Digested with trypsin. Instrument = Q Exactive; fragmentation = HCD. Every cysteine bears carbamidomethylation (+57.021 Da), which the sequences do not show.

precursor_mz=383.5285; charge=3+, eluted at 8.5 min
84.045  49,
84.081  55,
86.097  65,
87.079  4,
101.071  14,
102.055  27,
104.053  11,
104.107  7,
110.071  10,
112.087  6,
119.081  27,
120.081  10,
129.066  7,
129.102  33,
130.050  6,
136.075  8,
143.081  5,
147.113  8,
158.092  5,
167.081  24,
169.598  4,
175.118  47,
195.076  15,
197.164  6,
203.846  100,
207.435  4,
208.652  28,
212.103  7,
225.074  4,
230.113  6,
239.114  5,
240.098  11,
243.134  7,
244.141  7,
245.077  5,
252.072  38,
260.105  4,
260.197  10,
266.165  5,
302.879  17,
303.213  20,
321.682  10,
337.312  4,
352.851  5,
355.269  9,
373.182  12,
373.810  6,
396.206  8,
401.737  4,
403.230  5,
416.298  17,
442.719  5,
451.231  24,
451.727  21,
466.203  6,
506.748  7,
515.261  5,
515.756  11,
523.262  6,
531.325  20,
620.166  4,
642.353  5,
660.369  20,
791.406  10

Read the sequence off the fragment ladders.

Precursor at m/z 383.5285 and 3+, hence neutral mass 1147.564 Da.

y fragments, read from the C-terminus, starting with one water and one proton (19.018):
y1 175.118: +156.100 = R
y2 303.213: +128.095 = K
y3 416.298: +113.085 = L/I
y4 531.325: +115.027 = D
y5 660.369: +129.044 = E
y6 791.406: +131.037 = M
From the end of the y ladder to the whole peptide (MH+): 357.16 = a gap (residues unknown)

Sequence with mass gaps: <gap 357.16>MEDLKR. I and L are not distinguished.

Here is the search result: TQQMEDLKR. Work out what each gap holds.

- TQQ: calculated 357.165, observed 357.16
The peptide's calculated mass is 1147.566 Da.

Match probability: 99%
Assignments: imm E-H2O = 84.05, imm K-NH3 = 84.08, imm L/I = 86.10, imm Q = 101.07, imm E = 102.06, imm M = 104.05, imm R-NH3 = 112.09, y1-NH3 = 158.09, y1 = 175.12, y3++ = 208.65, b2-H2O = 212.10, b2 = 230.11, y4++ = 266.17, y2 = 303.21, y5-H2O++ = 321.68, y6++ = 396.21, y3 = 416.30, y7-H2O++ = 451.23, y7-NH3++ = 451.73, y8-H2O++ = 515.26, y8-NH3++ = 515.76, y4 = 531.33, y5-H2O = 642.35, y5 = 660.37, y6 = 791.41